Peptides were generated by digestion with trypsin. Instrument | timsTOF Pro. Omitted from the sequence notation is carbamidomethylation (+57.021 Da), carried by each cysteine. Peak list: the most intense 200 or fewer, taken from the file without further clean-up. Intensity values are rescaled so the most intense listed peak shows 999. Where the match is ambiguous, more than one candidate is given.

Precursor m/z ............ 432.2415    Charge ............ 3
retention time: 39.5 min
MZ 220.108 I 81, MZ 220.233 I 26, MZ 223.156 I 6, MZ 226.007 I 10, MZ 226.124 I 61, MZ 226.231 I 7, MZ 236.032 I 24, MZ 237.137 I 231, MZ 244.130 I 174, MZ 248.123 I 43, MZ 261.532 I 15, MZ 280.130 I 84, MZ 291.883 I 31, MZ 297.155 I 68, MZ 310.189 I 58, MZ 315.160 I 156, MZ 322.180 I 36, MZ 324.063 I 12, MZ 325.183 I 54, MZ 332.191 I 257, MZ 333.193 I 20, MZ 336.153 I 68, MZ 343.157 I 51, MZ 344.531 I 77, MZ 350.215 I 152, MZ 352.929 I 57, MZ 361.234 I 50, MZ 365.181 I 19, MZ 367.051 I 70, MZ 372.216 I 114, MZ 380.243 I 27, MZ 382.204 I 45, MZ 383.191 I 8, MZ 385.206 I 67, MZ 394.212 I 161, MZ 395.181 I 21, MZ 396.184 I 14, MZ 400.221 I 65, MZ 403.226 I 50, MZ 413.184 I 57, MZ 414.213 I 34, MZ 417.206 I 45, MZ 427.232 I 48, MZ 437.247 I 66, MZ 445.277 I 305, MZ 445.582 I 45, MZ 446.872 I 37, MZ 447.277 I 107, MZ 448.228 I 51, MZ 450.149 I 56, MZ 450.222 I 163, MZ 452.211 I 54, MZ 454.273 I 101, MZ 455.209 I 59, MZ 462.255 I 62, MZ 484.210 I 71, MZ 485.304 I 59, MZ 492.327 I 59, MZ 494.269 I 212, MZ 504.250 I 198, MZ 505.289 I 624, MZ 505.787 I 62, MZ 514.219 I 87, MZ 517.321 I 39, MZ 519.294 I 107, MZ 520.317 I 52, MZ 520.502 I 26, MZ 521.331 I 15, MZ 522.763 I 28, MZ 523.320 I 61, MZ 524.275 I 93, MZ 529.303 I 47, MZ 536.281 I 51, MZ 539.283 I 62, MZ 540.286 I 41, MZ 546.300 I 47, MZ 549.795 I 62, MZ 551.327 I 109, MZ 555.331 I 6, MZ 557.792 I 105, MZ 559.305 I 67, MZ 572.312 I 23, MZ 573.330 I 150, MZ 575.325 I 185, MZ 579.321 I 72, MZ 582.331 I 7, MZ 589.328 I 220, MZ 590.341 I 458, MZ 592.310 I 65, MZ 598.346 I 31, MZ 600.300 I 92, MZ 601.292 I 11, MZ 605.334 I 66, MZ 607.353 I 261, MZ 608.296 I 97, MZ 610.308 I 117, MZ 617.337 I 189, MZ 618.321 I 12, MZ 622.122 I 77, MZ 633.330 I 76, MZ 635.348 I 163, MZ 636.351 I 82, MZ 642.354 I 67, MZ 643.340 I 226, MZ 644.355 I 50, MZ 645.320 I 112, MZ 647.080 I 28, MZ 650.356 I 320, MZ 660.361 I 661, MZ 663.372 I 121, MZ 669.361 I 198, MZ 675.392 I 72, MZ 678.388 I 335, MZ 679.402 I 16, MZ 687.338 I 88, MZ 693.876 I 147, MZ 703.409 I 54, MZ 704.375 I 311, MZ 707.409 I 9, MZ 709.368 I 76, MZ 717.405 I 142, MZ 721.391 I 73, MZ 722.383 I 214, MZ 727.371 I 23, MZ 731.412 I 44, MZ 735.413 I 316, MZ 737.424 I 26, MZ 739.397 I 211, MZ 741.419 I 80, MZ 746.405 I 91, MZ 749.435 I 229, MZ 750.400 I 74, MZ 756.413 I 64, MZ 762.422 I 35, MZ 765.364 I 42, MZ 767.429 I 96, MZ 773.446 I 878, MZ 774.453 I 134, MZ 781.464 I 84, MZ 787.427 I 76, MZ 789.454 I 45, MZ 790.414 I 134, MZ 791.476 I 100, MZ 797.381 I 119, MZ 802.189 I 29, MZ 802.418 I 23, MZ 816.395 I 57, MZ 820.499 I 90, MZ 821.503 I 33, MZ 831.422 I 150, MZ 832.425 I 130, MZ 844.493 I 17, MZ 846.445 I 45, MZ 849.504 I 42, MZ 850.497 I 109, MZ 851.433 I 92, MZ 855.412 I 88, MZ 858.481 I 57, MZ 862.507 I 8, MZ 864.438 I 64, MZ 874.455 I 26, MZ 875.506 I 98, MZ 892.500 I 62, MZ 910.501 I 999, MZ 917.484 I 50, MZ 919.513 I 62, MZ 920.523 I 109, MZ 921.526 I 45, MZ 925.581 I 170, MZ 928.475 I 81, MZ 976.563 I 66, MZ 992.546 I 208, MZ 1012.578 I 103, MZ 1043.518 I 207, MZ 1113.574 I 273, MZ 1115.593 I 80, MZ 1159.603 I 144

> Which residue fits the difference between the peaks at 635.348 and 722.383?
They sit 87.035 apart, and that matches serine (S) (residue mass 87.032).

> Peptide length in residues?
Number of residues: 12.

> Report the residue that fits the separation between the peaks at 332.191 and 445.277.
Gap of 113.086 observed, consistent with residue mass 113.084 for leucine or isoleucine (L/I).

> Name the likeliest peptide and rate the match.
1. DGLVHISQIANK	firm, 99%

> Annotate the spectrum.
y3 332.19; y4 445.28; y5 573.33; y6 660.36; y7 773.45; y8 910.50; y9++ 505.29; y11++ 590.34; b4 385.21; b6 635.35; b7 722.38; y2-NH3 244.13; y3-NH3 315.16; y6-H2O 642.35; y6-NH3 643.34; y7-NH3 756.41; y8-H2O 892.50; y9-NH3 992.55; b5-H2O 504.25; b6-H2O 617.34; b7-H2O 704.38; b8-NH3++ 417.21; a6 607.35; internal-LVH 350.22; internal-VHIS 437.25; y3 iso1 333.19; y9++ iso1 505.79; b6 iso1 636.35; y7 iso1 774.45